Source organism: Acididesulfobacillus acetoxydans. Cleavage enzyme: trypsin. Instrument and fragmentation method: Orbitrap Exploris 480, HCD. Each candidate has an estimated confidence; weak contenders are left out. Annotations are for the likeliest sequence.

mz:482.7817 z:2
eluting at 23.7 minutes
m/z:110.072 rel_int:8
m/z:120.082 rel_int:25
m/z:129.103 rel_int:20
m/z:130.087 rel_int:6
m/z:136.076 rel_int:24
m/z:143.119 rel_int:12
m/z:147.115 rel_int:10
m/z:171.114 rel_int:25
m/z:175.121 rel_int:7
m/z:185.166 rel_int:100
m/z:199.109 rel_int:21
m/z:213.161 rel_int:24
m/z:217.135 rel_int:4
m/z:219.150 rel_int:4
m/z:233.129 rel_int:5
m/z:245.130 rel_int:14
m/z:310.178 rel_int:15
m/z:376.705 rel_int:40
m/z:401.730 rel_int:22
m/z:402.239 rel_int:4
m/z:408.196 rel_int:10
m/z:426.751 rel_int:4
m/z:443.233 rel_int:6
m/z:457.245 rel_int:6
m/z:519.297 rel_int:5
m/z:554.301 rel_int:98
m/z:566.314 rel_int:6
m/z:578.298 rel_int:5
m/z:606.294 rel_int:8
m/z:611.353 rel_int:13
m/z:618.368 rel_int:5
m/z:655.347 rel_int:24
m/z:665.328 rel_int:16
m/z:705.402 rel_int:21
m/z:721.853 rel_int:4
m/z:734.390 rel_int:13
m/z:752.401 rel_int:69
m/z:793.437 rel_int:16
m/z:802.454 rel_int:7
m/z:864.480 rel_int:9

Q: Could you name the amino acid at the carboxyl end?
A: Lysine, i.e. K.

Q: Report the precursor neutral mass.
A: A neutral mass of 963.549 Da follows from (m/z − 1.00728) × 2.

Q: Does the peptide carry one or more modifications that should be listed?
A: Negative.

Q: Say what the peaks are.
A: 147.12: y1; 310.18: y2; 457.25: y3; 554.30: y4; 655.35: y5; 752.40: y6; 376.71: y6^2; 213.16: b2; 129.10: y1-H2O; 130.09: y1-NH3; 734.39: y6-H2O; 185.17: a2; 171.11: internal PT-CO; 199.11: internal PT; 217.14: internal PF-CO; 245.13: internal PF; 408.20: internal PFY; 443.23: internal PTPF; 606.29: internal PTPFY; 120.08: immonium F; 136.08: immonium Y

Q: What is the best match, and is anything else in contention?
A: VIPTPFYK
Est. probability: 0.99
Looks chimeric with: YPSVAGIMK (2+, m/z 483.26): 519.30: y5; 618.37: y6; 705.40: y7; 802.45: y8